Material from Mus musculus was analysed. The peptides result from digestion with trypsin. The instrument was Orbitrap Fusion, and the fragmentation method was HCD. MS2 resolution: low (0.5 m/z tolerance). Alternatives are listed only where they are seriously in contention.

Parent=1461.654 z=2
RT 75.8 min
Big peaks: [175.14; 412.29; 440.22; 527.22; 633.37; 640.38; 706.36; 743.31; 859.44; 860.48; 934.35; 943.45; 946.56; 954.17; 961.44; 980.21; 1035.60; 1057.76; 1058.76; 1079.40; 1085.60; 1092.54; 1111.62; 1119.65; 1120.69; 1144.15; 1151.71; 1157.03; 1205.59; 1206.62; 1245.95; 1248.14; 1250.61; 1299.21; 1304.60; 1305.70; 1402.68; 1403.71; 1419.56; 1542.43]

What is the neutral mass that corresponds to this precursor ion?
Computed: 2921.293 Da. Method: (m/z − 1.00728) × 2.

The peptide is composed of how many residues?
The peptide is 27 residues long.

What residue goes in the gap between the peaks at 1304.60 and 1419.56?
Peak-to-peak difference 114.96; matches aspartate (D), residue mass 115.03.

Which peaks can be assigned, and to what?
y(6) 633.37 | y(8) +PE 859.44 | y(13) 1402.68 | b(4) 440.22 | b(5) +S 527.22 | b(6) +L 640.38 | b(7) +C 743.31 | b(9) +SM 961.44 | b(10) +M 1092.54 | b(11) +I 1205.59 | b(12) +V 1304.60 | b(13) +D 1419.56 | b(9)-H2O 943.45 | y(1) or b(2) 175.14 | y(8)+i 860.48 | b(11)+i 1206.62 | y(13)+i 1403.71

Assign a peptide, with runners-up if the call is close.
{"SSQHSLCSMMIVDTPGFQNPEWGGSAR": 0.99}

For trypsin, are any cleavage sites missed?
Missed sites: 0.

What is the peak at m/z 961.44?
The signal at m/z 961.44 is annotated b(9): the first 9 residues (SSQHSLCSM), charge 1+.

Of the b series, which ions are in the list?
b4, b5, b6, b7, b9, b10, b11, b12 and b13.